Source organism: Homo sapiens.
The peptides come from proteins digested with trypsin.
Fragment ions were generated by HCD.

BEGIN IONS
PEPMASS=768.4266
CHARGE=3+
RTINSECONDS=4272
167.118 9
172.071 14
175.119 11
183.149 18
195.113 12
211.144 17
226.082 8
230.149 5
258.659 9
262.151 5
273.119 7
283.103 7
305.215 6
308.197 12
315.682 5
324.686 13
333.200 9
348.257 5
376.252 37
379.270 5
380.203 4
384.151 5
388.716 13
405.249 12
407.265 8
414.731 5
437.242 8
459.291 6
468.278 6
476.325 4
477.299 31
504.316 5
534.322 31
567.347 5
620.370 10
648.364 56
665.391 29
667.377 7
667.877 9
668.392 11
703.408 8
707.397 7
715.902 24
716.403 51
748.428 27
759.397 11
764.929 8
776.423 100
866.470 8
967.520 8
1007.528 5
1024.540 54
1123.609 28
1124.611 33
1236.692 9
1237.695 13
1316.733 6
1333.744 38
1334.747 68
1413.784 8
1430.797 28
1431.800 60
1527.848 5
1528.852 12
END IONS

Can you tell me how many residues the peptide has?
Number of residues: 19.

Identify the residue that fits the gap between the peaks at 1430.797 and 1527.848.
The gap equals 97.051 and corresponds to proline (P), which has a residue mass of 97.053.

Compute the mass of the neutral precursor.
In daltons, 2302.258, from (m/z − 1.00728) × 3.

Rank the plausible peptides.
- [+304.2071]-ATGNQPPPLVGTYNTLLSR - 99%

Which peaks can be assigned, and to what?
  175.119 y1+
  262.151 y2+
  703.408 y6+
  866.470 y7+
  967.520 y8+
  1024.540 y9+
  1123.609 y10+
  1236.692 y11+
  1333.744 y12+
  667.377 y12++
  1430.797 y13+
  715.902 y13++
  1527.848 y14+
  376.252 b1+
  477.299 b2+
  534.322 b3+
  648.364 b4+
  776.423 b5+
  459.291 b2-H2O+
  759.397 b5-NH3+
  348.257 a1+
  620.370 a4+
  748.428 a5+
  167.118 internal-PP-CO
  172.071 internal-GN
  183.149 internal-PL-CO
  195.113 internal-PP
  211.144 internal-PL
  273.119 internal-TGN
  308.197 internal-PPL
  405.249 internal-PPPL
  407.265 internal-PPLV
  468.278 internal-PLVGT
  504.316 internal-PPPLV
  305.215 whole tag
  667.877 y12++ isotope
  1124.611 y10+ isotope
  1237.695 y11+ isotope

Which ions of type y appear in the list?
y1, y2, y6, y7, y8, y9, y10, y11, y12, y13 and y14.

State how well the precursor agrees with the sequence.
The calculated value is m/z 768.4275, and the resulting error is -1.1 ppm.